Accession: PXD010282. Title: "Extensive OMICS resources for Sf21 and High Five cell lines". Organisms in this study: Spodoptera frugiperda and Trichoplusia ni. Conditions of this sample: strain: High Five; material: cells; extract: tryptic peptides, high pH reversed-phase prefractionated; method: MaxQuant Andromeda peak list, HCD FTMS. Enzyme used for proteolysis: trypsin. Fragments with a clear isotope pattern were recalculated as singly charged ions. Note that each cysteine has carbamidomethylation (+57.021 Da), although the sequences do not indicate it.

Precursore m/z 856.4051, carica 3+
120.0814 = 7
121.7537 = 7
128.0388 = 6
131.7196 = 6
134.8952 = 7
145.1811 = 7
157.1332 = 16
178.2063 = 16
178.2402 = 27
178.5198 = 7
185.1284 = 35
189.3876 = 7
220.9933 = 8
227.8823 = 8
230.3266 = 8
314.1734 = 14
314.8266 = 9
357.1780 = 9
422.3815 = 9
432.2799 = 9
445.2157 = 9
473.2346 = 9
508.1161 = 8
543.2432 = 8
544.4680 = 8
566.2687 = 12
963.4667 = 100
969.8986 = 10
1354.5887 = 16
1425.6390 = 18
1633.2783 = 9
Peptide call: LAEMVEQVNQAMDNYDFHLATK [high]
PTMs: none; Formula: C111H171N29O37S2; Calculated monoisotopic mass: 2566.1832 Da; Organism: Trichoplusia ni; Order not fixed by the main ion series: L1-A2, V5-Q10, M12-H18, L19-K22
Assignments: F immonium = 120.0814; a2 = 157.1332; b2 = 185.1284; b3 = 314.1734; internal VEQ = 357.1780; y4 = 432.2799; b4 = 445.2157; y11 = 1354.5887; y12 = 1425.6390